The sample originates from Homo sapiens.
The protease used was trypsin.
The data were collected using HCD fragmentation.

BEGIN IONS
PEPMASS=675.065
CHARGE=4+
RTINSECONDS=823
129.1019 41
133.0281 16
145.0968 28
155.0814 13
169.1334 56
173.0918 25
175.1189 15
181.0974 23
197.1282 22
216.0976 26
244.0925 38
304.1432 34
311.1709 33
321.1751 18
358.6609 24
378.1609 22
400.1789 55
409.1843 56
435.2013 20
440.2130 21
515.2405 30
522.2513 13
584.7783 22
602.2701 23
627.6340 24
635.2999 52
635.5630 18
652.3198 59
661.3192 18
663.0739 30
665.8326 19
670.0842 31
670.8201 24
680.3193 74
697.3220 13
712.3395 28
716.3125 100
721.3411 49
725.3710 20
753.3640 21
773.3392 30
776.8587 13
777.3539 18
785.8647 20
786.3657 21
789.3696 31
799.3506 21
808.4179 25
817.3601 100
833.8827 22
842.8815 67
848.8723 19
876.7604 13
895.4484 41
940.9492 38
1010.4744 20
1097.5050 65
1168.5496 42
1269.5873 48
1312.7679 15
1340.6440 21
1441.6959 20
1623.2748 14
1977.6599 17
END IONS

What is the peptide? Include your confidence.
M(ox)RPNSNTPVNETATASDSKGTSNSSK
Assignment confidence: 0.99

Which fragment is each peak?
129.1019 (y1-H2O) | 145.0968 (internal TA-CO) | 155.0814 (internal TA-H2O) | 169.1334 (internal PV-CO) | 173.0918 (internal TA) | 197.1282 (internal PV) | 216.0976 (internal NT) | 244.0925 (internal NE) | 304.1432 (b2) | 311.1709 (internal PVN) | 321.1751 (y3) | 358.6609 (b6^2) | 400.1789 (b7-H2O^2) | 409.1843 (b7^2) | 440.2130 (internal PVNE) | 515.2405 (b4) | 522.2513 (y5) | 584.7783 (y12^2) | 602.2701 (b5) | 627.6340 (y19^3) | 635.2999 (y13^2) | 652.3198 (b6-CH4SO) | 661.3192 (y20^3) | 670.8201 (y14^2) | 680.3193 (y7) | 712.3395 (y15-H2O^2) | 716.3125 (b6) | 721.3411 (y15^2) | 753.3640 (b7-CH4SO) | 776.8587 (y16-H2O^2) | 777.3539 (y16-NH3^2) | 785.8647 (y16^2) | 786.3657 (y16^2 isotope) | 789.3696 (a7) | 799.3506 (b7-H2O) | 808.4179 (y8) | 817.3601 (b7) | 833.8827 (y17-H2O^2) | 842.8815 (y17^2) | 895.4484 (y9) | 940.9492 (y19^2) | 1010.4744 (y10) | 1097.5050 (y11) | 1168.5496 (y12) | 1269.5873 (y13) | 1340.6440 (y14) | 1441.6959 (y15)

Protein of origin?
Zinc finger protein 609 (ZNF609, O15014), residues 375 to 400.

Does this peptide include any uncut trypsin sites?
Missed sites: 1, after K19.

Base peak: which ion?
The ion observed at m/z 716.3125 is b6. It represents the first 6 residues (MRPNSN), charge 1+.

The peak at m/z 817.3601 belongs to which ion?
It is b7 at m/z 817.3601: the first 7 residues (MRPNSNT), charge 1+.